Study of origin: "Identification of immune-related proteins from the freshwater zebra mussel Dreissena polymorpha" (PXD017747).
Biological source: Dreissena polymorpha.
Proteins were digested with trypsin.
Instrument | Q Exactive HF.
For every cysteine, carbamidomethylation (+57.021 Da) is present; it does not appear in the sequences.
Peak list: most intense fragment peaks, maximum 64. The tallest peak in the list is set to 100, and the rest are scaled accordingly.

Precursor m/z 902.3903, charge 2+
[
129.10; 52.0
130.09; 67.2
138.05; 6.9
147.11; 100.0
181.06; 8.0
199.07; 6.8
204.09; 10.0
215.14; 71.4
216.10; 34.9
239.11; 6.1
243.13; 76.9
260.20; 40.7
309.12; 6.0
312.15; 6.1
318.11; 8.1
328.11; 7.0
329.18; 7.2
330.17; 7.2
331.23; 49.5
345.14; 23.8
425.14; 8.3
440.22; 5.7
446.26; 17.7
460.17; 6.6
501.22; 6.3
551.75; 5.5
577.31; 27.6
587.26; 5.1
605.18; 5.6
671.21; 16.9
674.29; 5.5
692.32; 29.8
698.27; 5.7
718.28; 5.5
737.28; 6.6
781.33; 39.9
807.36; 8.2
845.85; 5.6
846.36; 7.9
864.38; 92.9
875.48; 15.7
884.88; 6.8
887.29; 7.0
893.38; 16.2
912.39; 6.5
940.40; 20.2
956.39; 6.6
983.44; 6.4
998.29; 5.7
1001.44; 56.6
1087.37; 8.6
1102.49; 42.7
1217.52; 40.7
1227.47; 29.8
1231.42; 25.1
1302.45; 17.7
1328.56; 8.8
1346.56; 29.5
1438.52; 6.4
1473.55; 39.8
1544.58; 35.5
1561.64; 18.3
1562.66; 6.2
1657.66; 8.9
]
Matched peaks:
129.10  y_1-H2O
130.09  y_1-NH3
147.11  y_1
215.14  a_2
216.10  int(SQ)
239.11  int(TH)
243.13  b_2
260.20  y_2
312.15  b_3-H2O
318.11  int(MDA)
330.17  b_3
331.23  y_3
345.14  int(ESQ)
425.14  int(HGDD)
440.22  b_4-H2O
446.26  y_4
460.17  int(SQED)
501.22  y_9(2+)
551.75  y_10(2+)
577.31  y_5
587.26  b_5
692.32  y_6
737.28  b_13(2+)
781.33  y_14(2+)
807.36  y_7
845.85  y_15(2+)
846.36  y_8-H2O
864.38  y_8
893.38  precursor-H2O(2+)
940.40  b_8
1001.44  y_9
1102.49  y_10
1217.52  y_11
1227.47  b_11
1328.56  y_12-H2O
1346.56  y_12
1473.55  b_13
1544.58  b_14
1561.64  y_14
1657.66  b_15
Putative peptide: LESQEDTHGDDMDALK (99%)
Calculated mass: 1802.7629 Da
Backbone bonds with an ion: 15 of 15
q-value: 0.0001
Protein: Superoxide dismutase copper/zinc binding domain-containing protein (DPMN_117744, A0A9D4JL19)
Location: 38-53
Observed mass: 1802.766 Da